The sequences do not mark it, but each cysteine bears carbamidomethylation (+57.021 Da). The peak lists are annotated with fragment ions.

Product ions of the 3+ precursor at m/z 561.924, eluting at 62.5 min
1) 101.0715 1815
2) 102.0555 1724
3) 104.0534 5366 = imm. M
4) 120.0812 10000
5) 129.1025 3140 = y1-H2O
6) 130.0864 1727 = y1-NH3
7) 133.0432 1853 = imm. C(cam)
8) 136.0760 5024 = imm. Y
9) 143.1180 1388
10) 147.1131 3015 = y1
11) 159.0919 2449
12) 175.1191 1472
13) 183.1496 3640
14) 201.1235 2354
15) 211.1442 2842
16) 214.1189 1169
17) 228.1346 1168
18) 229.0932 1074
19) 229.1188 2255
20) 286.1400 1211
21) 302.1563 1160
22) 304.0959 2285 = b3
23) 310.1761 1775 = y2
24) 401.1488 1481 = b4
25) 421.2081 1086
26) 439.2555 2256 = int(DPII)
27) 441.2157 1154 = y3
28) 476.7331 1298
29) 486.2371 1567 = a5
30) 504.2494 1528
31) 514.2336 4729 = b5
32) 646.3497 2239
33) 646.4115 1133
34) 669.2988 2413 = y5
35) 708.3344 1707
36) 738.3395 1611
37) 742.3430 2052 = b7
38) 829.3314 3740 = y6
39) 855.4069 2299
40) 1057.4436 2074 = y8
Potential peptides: {"MGDPIIDLCNNMYK": "99%"}
Modifications: only the fixed ones | Calculated monoisotopic mass: 1682.7466 Da | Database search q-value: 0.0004 | Protein: beta-N-acetylhexosaminidase (LOC116300351, A0A6P8IF06) | Protein positions: 692-705 | Stretches of unproven order: M1-D3

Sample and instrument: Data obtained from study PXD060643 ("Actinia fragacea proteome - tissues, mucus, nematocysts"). The sample was taken from Actinia fragacea. Experimental condition: extract: SDT buffer protein extract, trypsin digest. The enzyme used for digestion was trypsin. MS instrument: Q Exactive HF | fragmentation: HCD.